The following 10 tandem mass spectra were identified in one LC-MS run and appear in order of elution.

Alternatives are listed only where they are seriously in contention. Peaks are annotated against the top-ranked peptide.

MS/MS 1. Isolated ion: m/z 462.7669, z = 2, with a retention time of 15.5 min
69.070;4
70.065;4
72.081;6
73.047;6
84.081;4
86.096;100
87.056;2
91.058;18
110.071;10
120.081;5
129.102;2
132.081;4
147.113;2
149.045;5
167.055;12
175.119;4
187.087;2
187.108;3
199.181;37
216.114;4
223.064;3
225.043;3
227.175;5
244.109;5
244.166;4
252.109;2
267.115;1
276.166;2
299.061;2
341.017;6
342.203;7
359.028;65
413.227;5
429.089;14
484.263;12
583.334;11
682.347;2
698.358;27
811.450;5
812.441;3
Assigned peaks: {"imm V": 72.08, "imm L/I": 86.10, "imm H": 110.07, "y1": 175.12, "a2": 199.18, "b2": 227.18, "y2": 276.17, "b3": 342.20, "y3": 413.23, "y4": 484.26, "y5": 583.33, "y6": 698.36, "y7": 811.45}
Candidate: IIDVAHTR
Chance of being right: 99%
Formula: C40H69N13O12
Intensity explained: 55%

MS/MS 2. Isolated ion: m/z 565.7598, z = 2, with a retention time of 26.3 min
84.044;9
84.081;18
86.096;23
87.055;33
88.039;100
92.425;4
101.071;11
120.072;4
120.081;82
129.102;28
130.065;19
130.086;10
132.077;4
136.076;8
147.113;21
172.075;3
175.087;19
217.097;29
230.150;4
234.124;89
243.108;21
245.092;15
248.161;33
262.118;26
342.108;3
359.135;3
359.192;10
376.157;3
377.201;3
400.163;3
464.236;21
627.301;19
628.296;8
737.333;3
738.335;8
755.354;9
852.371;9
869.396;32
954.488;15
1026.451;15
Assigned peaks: {"imm E-18": 84.04, "imm K-17": 84.08, "a1": 87.06, "imm Q": 101.07, "imm F": 120.08, "y1-18": 129.10, "y1-17": 130.09, "imm Y": 136.08, "y1": 147.11, "y2-18": 230.15, "a2": 234.12, "int(NQ)": 243.11, "b2-17": 245.09, "y2": 248.16, "b2": 262.12, "b3-17": 359.14, "y3-18": 359.19, "b3": 376.16, "y3": 377.20, "y4": 464.24, "y5": 627.30, "y6-18": 737.33, "y6-17": 738.34, "y6": 755.35, "y7-17": 852.37, "y7": 869.40}
Candidate: NFNQYSETK
Chance of being right: 99%
Formula: C49H71N13O18
Intensity explained: 68%

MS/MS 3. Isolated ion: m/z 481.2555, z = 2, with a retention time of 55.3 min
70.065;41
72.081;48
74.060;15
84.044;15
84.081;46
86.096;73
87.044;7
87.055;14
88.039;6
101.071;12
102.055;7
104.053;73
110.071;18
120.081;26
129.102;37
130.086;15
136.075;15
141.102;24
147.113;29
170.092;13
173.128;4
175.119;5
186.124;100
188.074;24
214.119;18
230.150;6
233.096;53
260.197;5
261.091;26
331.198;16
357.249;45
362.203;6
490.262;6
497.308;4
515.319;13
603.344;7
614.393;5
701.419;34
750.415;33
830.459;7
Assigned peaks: {"imm P": 70.07, "imm V": 72.08, "imm T": 74.06, "imm E-18": 84.04, "imm K-17": 84.08, "imm L/I": 86.10, "imm E": 102.06, "imm M": 104.05, "y1-18": 129.10, "y1-17": 130.09, "y1": 147.11, "a2": 233.10, "y2": 260.20, "b2": 261.09, "y3": 357.25, "y5-18": 497.31, "y5": 515.32, "y6": 614.39, "y7": 701.42, "y8": 830.46}
Candidate: MESVGTPLK
Chance of being right: 99%
Formula: C41H72N10O14S
Intensity explained: 62%

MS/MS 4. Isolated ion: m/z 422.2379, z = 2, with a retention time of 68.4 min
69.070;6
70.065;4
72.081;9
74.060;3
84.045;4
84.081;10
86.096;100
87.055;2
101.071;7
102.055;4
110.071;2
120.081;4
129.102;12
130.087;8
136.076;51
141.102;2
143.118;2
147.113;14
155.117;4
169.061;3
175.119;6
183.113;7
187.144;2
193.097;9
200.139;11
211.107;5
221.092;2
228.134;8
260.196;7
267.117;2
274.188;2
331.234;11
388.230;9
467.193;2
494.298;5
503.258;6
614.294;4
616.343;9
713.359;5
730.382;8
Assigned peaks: {"imm V": 72.08, "imm L/I": 86.10, "imm N": 87.06, "y1": 175.12, "a2": 200.14, "b2-17": 211.11, "b2": 228.13, "y2": 274.19, "y3": 388.23, "y4": 503.26, "y5": 616.34, "y6-17": 713.36, "y6": 730.38}
Candidate: INLDNVR
Chance of being right: 99%
Formula: C35H62N12O12
Intensity explained: 49%

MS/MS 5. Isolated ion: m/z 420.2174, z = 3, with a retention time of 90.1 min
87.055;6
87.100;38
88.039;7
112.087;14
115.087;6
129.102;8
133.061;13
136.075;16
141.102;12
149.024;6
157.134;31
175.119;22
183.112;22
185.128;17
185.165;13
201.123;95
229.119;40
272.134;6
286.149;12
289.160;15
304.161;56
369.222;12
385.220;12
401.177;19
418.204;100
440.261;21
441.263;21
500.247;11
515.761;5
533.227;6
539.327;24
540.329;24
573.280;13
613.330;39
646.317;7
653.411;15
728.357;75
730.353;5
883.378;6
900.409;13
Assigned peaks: {"imm N": 87.06, "imm D": 88.04, "imm R-17": 112.09, "y1": 133.06, "a2": 201.12, "b2": 229.12, "y2-17": 272.13, "int(ER)": 286.15, "y2": 289.16, "int(IDR)": 385.22, "y3-17": 401.18, "y3": 418.20, "int(DIDR)": 500.25, "y8(2+)": 515.76, "y4": 533.23, "y9(2+)": 573.28, "b5": 613.33, "y5": 646.32, "y7-17": 900.41}
Candidate: IDIDRIDERN
Chance of being right: 99%
Formula: C51H87N17O20
Intensity explained: 49%

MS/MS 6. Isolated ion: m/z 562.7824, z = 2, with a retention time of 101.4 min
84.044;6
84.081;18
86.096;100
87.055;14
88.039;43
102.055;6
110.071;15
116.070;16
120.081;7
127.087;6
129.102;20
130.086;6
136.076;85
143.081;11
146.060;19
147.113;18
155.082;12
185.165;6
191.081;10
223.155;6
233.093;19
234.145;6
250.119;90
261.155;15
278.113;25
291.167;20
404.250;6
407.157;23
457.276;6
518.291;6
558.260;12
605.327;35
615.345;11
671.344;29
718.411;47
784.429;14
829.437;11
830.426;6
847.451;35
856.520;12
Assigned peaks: {"imm E-18": 84.04, "imm K-17": 84.08, "imm L/I": 86.10, "a1": 87.06, "imm E": 102.06, "y1-18": 129.10, "y1-17": 130.09, "imm Y": 136.08, "y1": 147.11, "y2": 234.15, "a2": 250.12, "b2": 278.11, "y3": 291.17, "y4": 404.25, "b3": 407.16, "y5": 518.29, "y6": 605.33, "y7": 718.41, "y8-18": 829.44, "y8-17": 830.43, "y8": 847.45}
Candidate: NYELSNLGSK
Chance of being right: 99%
Formula: C48H77N13O18
Intensity explained: 68%

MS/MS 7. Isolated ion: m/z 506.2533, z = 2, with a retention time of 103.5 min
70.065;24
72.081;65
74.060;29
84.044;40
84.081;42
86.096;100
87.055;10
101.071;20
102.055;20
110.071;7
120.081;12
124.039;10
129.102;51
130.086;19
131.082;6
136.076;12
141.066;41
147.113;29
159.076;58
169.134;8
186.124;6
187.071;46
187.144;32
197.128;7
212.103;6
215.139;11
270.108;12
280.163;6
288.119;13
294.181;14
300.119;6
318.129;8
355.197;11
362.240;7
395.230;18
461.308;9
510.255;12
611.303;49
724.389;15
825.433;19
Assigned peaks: {"imm T": 74.06, "imm E-18": 84.04, "imm K-17": 84.08, "imm L/I": 86.10, "imm E": 102.06, "imm F": 120.08, "y1-18": 129.10, "y1-17": 130.09, "y1": 147.11, "a2": 159.08, "b2": 187.07, "int(TL-28)": 187.14, "int(TL-18)": 197.13, "int(TL)": 215.14, "b3-18": 270.11, "b3": 288.12, "y2": 294.18, "int(TDT-18)": 300.12, "int(TDT)": 318.13, "y3": 395.23, "y4": 510.26, "y5": 611.30, "y6": 724.39, "y7": 825.43}
Candidate: GETLTDTFK
Chance of being right: 99%
Formula: C44H70N10O17
Intensity explained: 73%

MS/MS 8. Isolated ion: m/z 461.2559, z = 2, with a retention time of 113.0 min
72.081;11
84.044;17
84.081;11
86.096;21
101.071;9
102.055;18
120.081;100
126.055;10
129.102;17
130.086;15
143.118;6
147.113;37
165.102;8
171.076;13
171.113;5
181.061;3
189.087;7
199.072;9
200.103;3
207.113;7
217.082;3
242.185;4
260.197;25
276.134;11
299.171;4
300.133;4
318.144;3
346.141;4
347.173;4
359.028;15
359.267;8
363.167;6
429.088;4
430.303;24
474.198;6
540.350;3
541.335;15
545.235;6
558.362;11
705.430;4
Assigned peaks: {"imm V": 72.08, "imm E-18": 84.04, "imm K-17": 84.08, "imm L/I": 86.10, "imm Q": 101.07, "a1": 102.06, "imm F": 120.08, "y1-18": 129.10, "y1-17": 130.09, "int(AV-28)": 143.12, "y1": 147.11, "int(AV)": 171.11, "a2": 189.09, "b2-18": 199.07, "int(QA)": 200.10, "b2": 217.08, "y2-18": 242.19, "y2": 260.20, "int(FQ)": 276.13, "int(QAV)": 299.17, "b3-18": 346.14, "int(FQA)": 347.17, "y3": 359.27, "int(SFQ)": 363.17, "y4": 430.30, "b4-18": 474.20, "y5-17": 541.34, "b5-18": 545.24, "y5": 558.36, "y6": 705.43}
Candidate: ESFQAVLK
Chance of being right: 99%
Formula: C42H68N10O13
Intensity explained: 86%

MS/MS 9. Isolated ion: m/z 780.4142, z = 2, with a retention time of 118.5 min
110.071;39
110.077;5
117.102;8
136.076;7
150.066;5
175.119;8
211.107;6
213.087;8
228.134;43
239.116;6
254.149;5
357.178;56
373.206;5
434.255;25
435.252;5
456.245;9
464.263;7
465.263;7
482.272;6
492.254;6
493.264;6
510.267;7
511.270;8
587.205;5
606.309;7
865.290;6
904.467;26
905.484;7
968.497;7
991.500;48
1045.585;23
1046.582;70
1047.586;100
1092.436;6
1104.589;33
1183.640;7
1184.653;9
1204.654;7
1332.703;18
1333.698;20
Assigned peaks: {"b2-17": 211.11, "b2": 228.13, "b3": 357.18, "y3": 434.26, "b4": 456.25, "y5": 606.31, "y8": 904.47, "y9": 991.50, "y10": 1104.59, "y12": 1332.70, "y12 iso1": 1333.70}
Candidate: VQEVLSGQLGDMRK
Chance of being right: 99%
Formula: C65H114N20O22S
Intensity explained: 42%

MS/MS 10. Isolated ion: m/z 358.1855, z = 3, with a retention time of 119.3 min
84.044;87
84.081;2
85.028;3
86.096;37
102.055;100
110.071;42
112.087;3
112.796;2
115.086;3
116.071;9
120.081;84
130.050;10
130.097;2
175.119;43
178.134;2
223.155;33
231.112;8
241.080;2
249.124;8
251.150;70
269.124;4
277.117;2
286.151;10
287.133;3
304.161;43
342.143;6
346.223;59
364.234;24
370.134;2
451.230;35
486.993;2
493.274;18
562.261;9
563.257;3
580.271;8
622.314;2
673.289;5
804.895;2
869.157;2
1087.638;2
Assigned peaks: {"imm E-18": 84.04, "imm L/I": 86.10, "imm E": 102.06, "imm H": 110.07, "imm R-17": 112.09, "imm F": 120.08, "y1": 175.12, "a2": 223.16, "int(EF-28)": 249.12, "b2": 251.15, "int(EF)": 277.12, "y2-18": 286.15, "y2-17": 287.13, "y2": 304.16, "b3-18": 346.22, "b3": 364.23, "y3": 451.23, "b4": 493.27, "y4-18": 562.26, "y4": 580.27, "b5": 622.31}
Candidate: HLLEEFER
Chance of being right: 99%
Formula: C48H73N13O15
Intensity explained: 91%

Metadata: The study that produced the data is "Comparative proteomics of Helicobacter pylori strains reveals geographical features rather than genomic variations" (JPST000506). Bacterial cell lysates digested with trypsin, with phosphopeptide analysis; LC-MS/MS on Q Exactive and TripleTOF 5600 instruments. The peptides come from proteins digested with trypsin.